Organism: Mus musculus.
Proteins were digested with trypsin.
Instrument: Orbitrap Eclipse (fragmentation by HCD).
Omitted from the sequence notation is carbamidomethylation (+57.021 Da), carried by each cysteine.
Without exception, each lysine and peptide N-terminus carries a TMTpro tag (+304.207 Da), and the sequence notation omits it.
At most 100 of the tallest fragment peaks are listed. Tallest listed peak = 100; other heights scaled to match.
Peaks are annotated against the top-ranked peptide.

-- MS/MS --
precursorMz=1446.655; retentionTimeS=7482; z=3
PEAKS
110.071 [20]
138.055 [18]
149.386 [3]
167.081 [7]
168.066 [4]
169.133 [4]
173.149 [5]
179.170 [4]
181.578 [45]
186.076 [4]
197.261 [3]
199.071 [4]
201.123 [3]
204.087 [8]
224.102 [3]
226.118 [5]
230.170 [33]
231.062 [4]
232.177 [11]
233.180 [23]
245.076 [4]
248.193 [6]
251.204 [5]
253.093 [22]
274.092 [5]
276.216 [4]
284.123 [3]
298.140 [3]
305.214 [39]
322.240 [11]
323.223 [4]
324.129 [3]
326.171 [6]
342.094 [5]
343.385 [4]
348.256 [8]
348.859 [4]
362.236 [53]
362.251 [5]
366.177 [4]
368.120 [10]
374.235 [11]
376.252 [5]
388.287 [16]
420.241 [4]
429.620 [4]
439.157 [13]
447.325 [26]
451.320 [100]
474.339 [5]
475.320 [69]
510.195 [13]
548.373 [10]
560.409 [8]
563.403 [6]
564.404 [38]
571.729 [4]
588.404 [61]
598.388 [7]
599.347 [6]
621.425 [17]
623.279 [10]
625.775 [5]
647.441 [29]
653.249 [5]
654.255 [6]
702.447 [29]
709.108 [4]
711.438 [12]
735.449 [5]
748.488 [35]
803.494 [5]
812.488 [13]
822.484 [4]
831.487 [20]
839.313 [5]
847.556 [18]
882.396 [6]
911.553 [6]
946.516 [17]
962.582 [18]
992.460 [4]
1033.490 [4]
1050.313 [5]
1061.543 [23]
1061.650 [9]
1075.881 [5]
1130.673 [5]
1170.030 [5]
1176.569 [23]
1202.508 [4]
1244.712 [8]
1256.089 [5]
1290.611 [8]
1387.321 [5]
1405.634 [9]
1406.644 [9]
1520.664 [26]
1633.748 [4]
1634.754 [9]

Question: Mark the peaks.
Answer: 110.071 = immonium H, 201.123 = internal-VT, 231.062 = internal-DD, 245.076 = internal-ED, 253.093 = internal-DH, 305.214 = cleaved tag, 324.129 = internal-ADH, 362.236 = b1, 366.177 = internal-HDL, 368.120 = internal-DHD, 439.157 = internal-ADHD, 447.325 = a2, 451.320 = y1, 475.320 = b2, 560.409 = a3, 564.404 = y2, 588.404 = b3, 647.441 = y3-CH4SO, 702.447 = b4, 711.438 = y3, 748.488 = y4-CH4SO, 803.494 = a5, 812.488 = y4, 831.487 = b5, 847.556 = y5-CH4SO, 911.553 = y5, 946.516 = b6, 962.582 = y6-CH4SO, 1061.543 = b7, 1061.650 = y7-CH4SO, 1176.569 = b8, 1290.611 = b9, 1405.634 = b10, 1406.644 = b10 isotope, 1520.664 = b11, 1633.748 = b12

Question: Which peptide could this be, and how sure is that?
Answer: GIINEDDDNDDIM(+15.99)LAADHDLGDDENS(+79.97)VDVTM(+15.99)LK (99%)